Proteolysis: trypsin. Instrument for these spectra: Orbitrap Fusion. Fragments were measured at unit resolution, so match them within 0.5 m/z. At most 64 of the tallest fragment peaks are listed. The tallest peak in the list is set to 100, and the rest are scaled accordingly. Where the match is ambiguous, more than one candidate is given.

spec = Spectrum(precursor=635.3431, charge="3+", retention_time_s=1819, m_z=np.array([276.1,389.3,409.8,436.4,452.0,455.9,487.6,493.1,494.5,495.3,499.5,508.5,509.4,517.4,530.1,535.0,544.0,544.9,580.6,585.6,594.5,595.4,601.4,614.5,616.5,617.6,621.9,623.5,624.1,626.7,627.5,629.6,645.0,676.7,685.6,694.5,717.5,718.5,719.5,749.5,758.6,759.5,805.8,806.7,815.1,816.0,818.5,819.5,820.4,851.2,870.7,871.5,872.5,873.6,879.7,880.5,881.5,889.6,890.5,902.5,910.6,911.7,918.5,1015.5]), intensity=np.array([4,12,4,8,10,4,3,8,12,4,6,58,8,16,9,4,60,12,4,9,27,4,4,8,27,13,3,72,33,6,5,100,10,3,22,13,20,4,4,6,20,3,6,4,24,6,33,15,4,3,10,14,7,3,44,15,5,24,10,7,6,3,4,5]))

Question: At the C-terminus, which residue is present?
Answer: The residue is lysine (K).

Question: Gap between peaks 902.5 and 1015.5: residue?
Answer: Spacing 113.0 -> leucine or isoleucine (L/I), residue mass 113.1.

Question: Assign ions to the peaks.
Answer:
* 276.1 = y2 +EK
* 389.3 = y3 +L
* 517.4 = y4 +Q
* 616.5 = y5 +V
* 717.5 = y6 +T
* 818.5 = y7 +T
* 409.8 = y7(2+)
* 889.6 = y8 +A
* 624.1 = y11(2+) +DEI
* 902.5 = b9
* 452.0 = b9(2+)
* 1015.5 = b10 +I
* 508.5 = b10(2+)
* 544.0 = b11(2+) +A
* 594.5 = b12(2+) +T
* 645.0 = b13(2+) +T
* 694.5 = b14(2+) +V
* 758.6 = b15(2+) +Q
* 815.1 = b16(2+) +L
* 879.7 = b17(2+) +E
* 871.5 = y8-H2O
* 585.6 = b12-H2O(2+)
* 685.6 = b14-H2O(2+)
* 870.7 = b17-H2O(2+)
* 629.6 = parent-H2O(3+)
* 617.6 = y5 iso1
* 718.5 = y6 iso1
* 819.5 = y7 iso1
* 872.5 = y8-H2O iso1
* 890.5 = y8 iso1

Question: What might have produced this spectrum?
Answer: {"GPGHVPLDEIATTVQLEK": "very strong, 99%"}

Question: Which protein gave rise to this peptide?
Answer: 5-hydroxybenzimidazole synthase BzaA (bzaA, A0A0K1TPY7), residues 265 to 282; the same sequence is also encoded elsewhere (other genes: 2).

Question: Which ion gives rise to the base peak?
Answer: Ion: parent-H2O(3+). m/z: 629.6. Corresponds to the whole peptide after loss of water.

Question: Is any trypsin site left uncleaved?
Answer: Missed cleavages: none.